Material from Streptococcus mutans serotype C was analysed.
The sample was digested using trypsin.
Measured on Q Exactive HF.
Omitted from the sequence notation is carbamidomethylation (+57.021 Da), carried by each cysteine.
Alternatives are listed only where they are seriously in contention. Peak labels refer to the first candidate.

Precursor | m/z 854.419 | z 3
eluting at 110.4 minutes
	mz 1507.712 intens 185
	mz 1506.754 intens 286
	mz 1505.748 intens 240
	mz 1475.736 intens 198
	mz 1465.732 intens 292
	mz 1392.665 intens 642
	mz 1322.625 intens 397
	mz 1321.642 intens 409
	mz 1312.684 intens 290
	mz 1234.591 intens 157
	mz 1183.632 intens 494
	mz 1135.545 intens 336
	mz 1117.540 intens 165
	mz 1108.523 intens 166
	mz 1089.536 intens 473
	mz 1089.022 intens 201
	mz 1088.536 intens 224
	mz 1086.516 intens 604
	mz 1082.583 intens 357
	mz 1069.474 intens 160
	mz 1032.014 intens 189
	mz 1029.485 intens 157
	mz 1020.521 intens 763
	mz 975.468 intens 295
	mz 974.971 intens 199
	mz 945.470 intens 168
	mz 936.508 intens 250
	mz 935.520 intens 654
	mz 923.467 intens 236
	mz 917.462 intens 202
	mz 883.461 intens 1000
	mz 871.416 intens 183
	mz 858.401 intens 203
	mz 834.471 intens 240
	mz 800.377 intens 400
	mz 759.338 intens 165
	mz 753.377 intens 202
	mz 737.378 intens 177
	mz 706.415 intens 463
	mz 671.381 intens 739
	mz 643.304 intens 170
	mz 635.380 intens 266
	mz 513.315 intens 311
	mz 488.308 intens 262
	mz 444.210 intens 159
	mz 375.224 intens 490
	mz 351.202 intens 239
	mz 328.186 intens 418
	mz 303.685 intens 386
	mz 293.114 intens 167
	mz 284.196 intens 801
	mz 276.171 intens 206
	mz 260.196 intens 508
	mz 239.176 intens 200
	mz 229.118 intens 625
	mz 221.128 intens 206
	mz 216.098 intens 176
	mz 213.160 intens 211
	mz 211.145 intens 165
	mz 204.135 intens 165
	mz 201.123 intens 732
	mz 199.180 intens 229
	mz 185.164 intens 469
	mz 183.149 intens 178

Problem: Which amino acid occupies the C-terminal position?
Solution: K, that is, lysine.

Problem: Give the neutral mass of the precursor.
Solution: Using (m/z − 1.00728) × 3, the mass is 2560.235 Da.

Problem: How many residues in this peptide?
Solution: A total of 22 residues.

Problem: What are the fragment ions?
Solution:
mz,ion
201.123,a2
229.118,b2
260.196,y2
328.186,b3
375.224,y3
488.308,y4
635.380,y5
706.415,y6
800.377,b7
834.471,y7
871.416,b8
935.520,y8
1069.474,b10-NH3
1082.583,y9
1086.516,b10
1108.523,y19-H2O 2+
1117.540,y19 2+
1183.632,y10
1312.684,y11
1475.736,y12

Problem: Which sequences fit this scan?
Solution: {"DIVKDNDASQYETFTQAFIDLK": "99%"}
Likely co-fragmented peptide: AVLVDLDNTLIAWDHPDGTPQLR [z=3] - b3 284.196, y4 513.315, y6 671.381, y8 883.461, y9 1020.521, y10 1135.545, y12 1392.665, y13 1505.748